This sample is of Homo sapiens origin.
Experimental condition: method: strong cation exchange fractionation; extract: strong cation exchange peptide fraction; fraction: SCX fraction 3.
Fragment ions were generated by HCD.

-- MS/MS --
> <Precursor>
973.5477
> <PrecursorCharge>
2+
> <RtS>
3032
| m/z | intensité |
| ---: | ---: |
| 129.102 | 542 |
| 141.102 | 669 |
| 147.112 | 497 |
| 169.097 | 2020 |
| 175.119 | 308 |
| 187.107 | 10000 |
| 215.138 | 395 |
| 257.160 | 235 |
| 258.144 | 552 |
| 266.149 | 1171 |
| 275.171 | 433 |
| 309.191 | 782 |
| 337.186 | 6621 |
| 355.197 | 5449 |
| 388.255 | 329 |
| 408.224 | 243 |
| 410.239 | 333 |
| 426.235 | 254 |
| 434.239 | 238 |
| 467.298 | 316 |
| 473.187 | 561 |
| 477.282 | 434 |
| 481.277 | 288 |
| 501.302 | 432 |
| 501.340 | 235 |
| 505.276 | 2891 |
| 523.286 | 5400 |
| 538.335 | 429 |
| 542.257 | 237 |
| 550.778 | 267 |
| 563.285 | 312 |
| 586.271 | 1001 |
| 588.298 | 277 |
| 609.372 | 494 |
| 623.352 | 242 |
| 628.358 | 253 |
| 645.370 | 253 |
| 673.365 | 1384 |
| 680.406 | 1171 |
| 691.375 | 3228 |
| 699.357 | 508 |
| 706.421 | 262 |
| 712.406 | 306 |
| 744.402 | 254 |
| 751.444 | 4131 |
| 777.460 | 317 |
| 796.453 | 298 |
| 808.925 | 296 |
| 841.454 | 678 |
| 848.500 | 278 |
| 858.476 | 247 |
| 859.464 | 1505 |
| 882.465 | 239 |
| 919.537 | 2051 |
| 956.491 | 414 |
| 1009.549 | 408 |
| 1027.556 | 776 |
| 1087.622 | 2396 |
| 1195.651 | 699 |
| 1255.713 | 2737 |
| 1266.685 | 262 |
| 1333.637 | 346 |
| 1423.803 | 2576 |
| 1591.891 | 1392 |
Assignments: [(187.107, "y2 +PA"), (258.144, "y3 +A"), (355.197, "y4 +P"), (426.235, "y5 +A"), (523.286, "y6 +P"), (691.375, "y8 +PA"), (859.464, "y10 +PA"), (1027.556, "y12 +PA"), (1195.651, "y14 +PA"), (1266.685, "y15 +A"), (467.298, "b5"), (538.335, "b6 +A"), (609.372, "b7 +A"), (680.406, "b8 +A"), (751.444, "b9 +A"), (848.500, "b10 +P"), (919.537, "b11 +A"), (1087.622, "b13 +PA"), (1255.713, "b15 +PA"), (628.358, "b15^2"), (1423.803, "b17 +PA"), (712.406, "b17^2"), (1591.891, "b19 +PA"), (796.453, "b19^2"), (169.097, "y2-H2O"), (337.186, "y4-H2O"), (266.149, "int. PAP"), (410.239, "int. PVAAA"), (434.239, "int. PAPAP"), (481.277, "int. PVAAAA"), (505.276, "int. PAPAPA")]
Candidates, best first:
1. KPVAAAAAAPAPAPAPAPAPAPA | 0.99
Modifications: none; Elemental formula: C90H144N24O24; Calculated monoisotopic mass: 1945.0785 Da; Bond coverage: 14 of 22; Stretches of unproven order: K1-A5, P12-A13, P14-A15, P16-A17, P22-A23